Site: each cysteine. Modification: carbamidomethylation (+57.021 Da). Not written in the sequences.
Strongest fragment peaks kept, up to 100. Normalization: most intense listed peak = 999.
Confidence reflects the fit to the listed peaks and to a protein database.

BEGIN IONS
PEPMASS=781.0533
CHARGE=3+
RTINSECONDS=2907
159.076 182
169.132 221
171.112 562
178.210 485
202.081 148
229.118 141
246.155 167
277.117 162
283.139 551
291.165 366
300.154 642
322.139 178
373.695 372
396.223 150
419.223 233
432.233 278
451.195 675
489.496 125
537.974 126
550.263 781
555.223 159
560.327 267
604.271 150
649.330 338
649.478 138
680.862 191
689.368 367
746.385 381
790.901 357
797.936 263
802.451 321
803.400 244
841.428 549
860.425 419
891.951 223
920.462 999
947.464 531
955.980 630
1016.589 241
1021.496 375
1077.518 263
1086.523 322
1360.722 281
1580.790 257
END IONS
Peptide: AVEMAGTTGYSEQTLLEKWAR - confident, 99%
Modified residues: none | Chemical formula: C102H161N27O34S | Theoretical neutral mass: 2340.1420 Da | Share of listed intensity explained: 52% | Bond coverage: 14 of 20 | Organism: Mycolicibacterium smegmatis | Residues the ladder does not order: A1-V2, G9-Y10, S11-Q13, T14-L15, A20-R21
Fragment annotation:
mz,ion
159.076,GT internal
171.112,b2
229.118,VE internal
246.155,y2
300.154,b3
322.139,TGY internal
432.233,y3
560.327,y4
680.862,y11^2
689.368,y5
790.901,y13^2
802.451,y6
841.428,y14^2
891.951,y15^2
920.462,y16^2
947.464,y17-17^2
955.980,y17^2
1016.589,y8
1021.496,y18^2
1360.722,y11
1580.790,y13

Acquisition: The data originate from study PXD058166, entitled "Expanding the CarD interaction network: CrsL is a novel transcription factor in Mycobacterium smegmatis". The sample was sourced from Mycolicibacterium smegmatis. Anti-FLAG M2 resin immunoprecipitation from lysates, elution with 3x FLAG peptide, tryptic digestion; nanoLC on Acclaim PepMap100 50 cm column coupled to Orbitrap Fusion Lumos, label-free. Experimental condition: material: cells; genotype: ApeB-FLAG; treatment: anhydrotetracycline induction; dose: 10 ng/mL anhydrotetracycline; time: stationary phase (24 h); medium: Middlebrook 7H9 with 0.2% glycerol and 0.05% Tween 80; extract: anti-FLAG immunoprecipitation eluate. Enzyme used for proteolysis: trypsin. Fragmentation was carried out by HCD, with Orbitrap Fusion Lumos as the instrument.